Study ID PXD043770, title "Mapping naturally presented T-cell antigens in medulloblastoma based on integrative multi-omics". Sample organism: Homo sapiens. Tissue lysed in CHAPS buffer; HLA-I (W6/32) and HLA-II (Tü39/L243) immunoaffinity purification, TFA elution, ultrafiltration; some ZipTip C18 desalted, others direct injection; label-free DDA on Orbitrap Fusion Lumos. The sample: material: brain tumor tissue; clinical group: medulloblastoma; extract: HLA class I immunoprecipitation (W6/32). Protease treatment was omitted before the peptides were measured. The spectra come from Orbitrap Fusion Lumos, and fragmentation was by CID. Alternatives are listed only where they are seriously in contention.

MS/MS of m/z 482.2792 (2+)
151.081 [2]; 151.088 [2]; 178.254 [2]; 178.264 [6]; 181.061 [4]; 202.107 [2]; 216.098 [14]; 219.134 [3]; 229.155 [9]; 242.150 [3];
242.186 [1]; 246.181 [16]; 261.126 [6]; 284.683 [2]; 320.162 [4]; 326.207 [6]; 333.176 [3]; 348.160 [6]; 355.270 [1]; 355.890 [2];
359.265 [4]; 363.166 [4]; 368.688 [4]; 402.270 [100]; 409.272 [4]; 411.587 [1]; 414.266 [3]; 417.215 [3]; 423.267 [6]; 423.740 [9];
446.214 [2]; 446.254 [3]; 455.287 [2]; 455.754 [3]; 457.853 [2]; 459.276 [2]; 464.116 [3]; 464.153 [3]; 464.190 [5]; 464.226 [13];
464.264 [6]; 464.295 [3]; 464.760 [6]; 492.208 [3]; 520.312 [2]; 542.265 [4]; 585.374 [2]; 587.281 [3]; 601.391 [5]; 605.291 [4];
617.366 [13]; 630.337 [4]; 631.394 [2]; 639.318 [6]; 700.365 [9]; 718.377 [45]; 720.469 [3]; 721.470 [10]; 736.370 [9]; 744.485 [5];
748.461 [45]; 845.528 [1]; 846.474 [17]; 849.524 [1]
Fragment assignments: 246.181 y2 | 359.265 y3 | 601.391 y5 | 748.461 y6 | 216.098 b2 | 363.166 b3 | 492.208 b4 | 605.291 b5 | 718.377 b6 | 846.474 b7 | 423.740 b7++ | 229.155 y2-NH3 | 587.281 b5-H2O | 700.365 b6-H2O | 355.270 LLK internal
Top hit: SQFELLKV (confident)
PTMs: none
Formula: C45H74N10O13
Theoretical neutral mass: 962.5437 Da
Error: +0.2 ppm
Explained intensity: 40%
Bond coverage: 6 of 7
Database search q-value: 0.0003
Order taken from the database: S1-Q2